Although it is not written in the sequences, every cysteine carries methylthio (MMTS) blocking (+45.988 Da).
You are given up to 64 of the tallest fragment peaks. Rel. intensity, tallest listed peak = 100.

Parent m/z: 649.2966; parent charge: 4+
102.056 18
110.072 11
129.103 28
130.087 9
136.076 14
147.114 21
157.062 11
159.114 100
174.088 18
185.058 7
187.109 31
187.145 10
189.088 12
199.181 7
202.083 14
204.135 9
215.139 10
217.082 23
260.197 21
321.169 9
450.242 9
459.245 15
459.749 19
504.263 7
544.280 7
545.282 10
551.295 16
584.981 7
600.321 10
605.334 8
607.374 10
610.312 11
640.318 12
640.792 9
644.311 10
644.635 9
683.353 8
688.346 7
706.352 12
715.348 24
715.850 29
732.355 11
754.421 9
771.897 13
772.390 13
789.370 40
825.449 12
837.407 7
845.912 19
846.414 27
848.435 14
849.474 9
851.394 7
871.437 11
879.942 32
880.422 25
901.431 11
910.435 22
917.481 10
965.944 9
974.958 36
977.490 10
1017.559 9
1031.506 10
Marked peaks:
E immonium 102.06
y1-H2O 129.10
y1-NH3 130.09
y1 147.11
a2 174.09
b2-NH3 185.06
b2 202.08
y2 260.20
y4 504.26
y9-H2O++ 544.28
y10++ 610.31
y12++ 732.36
y13++ 789.37
y14-NH3++ 837.41
y14++ 845.91
y14++ M+1 846.41
y15-H2O++ 901.43
y15++ 910.44
y16-H2O++ 965.94
y16++ 974.96
y8 977.49
y17++ 1031.51
Assignment: NSDDTLEEINEDNKKETDDEIK
Certainty: 0.99
Could also be: n/a
Calculated mass: 2593.1515 Da
Source protein: Calcium-transporting ATPase 2 (PMC1, P38929)
Location: 658-679
Species: Saccharomyces cerevisiae
Precursor neutral mass: 2593.157 Da

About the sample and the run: Sampled organism(s): Saccharomyces cerevisiae. Percoll-gradient purified mitochondria from YPGlyA-grown cells, guanidine lysis, acetone precipitation, tryptic digestion; Evosep One with Orbitrap Exploris 480, DDA positive mode; searches include phosphoadenosine (HKSTY) and phosphorylation variable modifications. Sample conditions: material: mitochondria; method: Orbitrap Exploris 480, DDA positive mode. The peptides result from digestion with trypsin.